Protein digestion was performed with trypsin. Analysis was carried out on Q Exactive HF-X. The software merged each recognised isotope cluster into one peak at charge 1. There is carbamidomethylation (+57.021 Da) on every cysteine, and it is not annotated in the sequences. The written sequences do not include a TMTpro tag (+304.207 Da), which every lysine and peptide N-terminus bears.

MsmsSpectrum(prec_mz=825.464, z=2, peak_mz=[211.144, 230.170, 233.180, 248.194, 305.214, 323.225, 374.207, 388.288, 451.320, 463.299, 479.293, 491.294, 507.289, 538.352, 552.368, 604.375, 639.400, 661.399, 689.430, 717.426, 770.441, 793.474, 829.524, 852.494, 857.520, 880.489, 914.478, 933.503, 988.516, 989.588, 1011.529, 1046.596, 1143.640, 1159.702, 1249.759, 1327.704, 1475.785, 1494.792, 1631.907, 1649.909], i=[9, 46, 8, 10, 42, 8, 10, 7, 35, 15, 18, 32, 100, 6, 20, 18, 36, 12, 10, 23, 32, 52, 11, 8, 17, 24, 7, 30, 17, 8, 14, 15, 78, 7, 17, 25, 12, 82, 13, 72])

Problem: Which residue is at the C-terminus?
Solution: That is lysine (K).

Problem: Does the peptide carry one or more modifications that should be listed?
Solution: Yes. Reportable: oxidation on W1.

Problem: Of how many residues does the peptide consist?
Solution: Residue count: 8.

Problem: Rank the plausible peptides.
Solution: W(ox)PLYMSTK
Chance of being right: 90%

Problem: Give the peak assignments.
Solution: 451.320 (y1) | 552.368 (y2) | 639.400 (y3) | 770.441 (y4) | 933.503 (y5) | 1046.596 (y6) | 1143.640 (y7) | 507.289 (b1) | 717.426 (b3) | 880.489 (b4) | 1011.529 (b5) | 479.293 (a1) | 689.430 (a3) | 852.494 (a4) | 211.144 (internal-PL) | 374.207 (internal-PLY) | 305.214 (whole tag)